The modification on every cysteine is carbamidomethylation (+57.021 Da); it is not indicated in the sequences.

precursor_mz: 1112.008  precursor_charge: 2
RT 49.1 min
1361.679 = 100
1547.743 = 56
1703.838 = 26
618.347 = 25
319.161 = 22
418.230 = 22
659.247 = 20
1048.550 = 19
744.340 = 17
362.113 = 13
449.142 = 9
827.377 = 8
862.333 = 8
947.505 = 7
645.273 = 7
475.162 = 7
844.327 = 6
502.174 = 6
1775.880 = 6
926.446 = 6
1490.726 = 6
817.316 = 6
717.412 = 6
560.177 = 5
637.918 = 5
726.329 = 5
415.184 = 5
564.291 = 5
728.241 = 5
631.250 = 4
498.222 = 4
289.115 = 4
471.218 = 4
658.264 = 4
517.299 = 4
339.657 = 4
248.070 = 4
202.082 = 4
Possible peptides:
#1 CSNSAGVGEPSETTEVTVVGDK (near certain)
Modifications: only the fixed ones
Chemical formula: C89H147N25O39S
Bonds covered: 14 of 21
From protein: Myomesin-1 (Myom1, Q62234)
Location: 694-715
Taxon: Mus musculus
Measured neutral mass: 2222.001 Da
Peak assignments:
m/z 319.161: y3
m/z 418.230: y4
m/z 517.299: y5
m/z 618.347: y6
m/z 717.412: y7
m/z 947.505: y9
m/z 1048.550: y10
m/z 1361.679: y13
m/z 1490.726: y14
m/z 1547.743: y15
m/z 1703.838: y17
m/z 248.070: b2
m/z 362.113: b3
m/z 449.142: b4
m/z 862.333: b9
m/z 502.174: b5-H2O
m/z 560.177: b6-NH3
m/z 658.264: b7-H2O
m/z 659.247: b7-NH3
m/z 844.327: b9-H2O
m/z 202.082: int. SN
m/z 289.115: int. SNS
m/z 415.184: int. PSET
m/z 645.273: int. PSETTE

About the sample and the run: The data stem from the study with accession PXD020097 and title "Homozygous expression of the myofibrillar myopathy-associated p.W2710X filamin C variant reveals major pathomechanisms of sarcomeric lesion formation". Sample: Mus musculus. Conditions of this sample: material: soleus muscle fiber sarcoplasm, laser-microdissected; extract: tryptic digest. Protease used: trypsin. The measurements were made on Q Exactive.